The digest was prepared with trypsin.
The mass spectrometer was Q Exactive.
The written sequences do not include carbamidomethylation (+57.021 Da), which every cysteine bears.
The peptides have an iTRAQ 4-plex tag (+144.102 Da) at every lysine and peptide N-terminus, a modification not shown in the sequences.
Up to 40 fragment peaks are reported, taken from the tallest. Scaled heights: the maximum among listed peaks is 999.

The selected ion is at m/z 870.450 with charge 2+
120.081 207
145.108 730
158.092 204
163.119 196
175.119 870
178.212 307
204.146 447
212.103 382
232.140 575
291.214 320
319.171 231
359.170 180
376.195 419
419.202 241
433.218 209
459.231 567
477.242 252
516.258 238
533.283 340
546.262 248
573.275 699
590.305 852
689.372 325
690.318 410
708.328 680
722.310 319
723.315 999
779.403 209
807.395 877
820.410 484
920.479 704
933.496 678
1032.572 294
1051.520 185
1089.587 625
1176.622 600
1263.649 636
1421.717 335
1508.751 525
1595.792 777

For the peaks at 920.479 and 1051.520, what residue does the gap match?
The step is 131.041; methionine (M) has residue mass 131.040 and matches it.

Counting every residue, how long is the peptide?
16 residues in total.

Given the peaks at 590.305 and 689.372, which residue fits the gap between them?
A difference of 99.067 is observed; it matches valine (V), residue mass 99.068.

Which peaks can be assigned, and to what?
175.12 y1, 533.28 y4, 590.31 y5, 689.37 y6, 820.41 y7, 933.50 y8, 1032.57 y9, 1089.59 y10, 1176.62 y11, 1263.65 y12, 1421.72 y14, 1508.75 y15, 232.14 b1, 319.17 b2, 376.20 b3, 477.24 b4, 708.33 b7, 807.40 b8, 920.48 b9, 1051.52 b10, 158.09 y1-17, 419.20 y3-17, 516.26 y4-17, 573.28 y5-17, 459.23 b4-18, 546.26 b5-18, 690.32 b7-18, 204.15 a1, 779.40 a8, 212.10 internal PN, 359.17 internal PNF, 120.08 immonium F, 145.11 tag ion

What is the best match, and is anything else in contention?
SSGTSSGVLMVGPNFR (0.99)

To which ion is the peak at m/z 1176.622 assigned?
m/z 1176.622 is labelled y11, which refers to the last 11 residues (SGVLMVGPNFR), charge 1+.

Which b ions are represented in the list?
b1, b2, b3, b4, b7, b8, b9 and b10.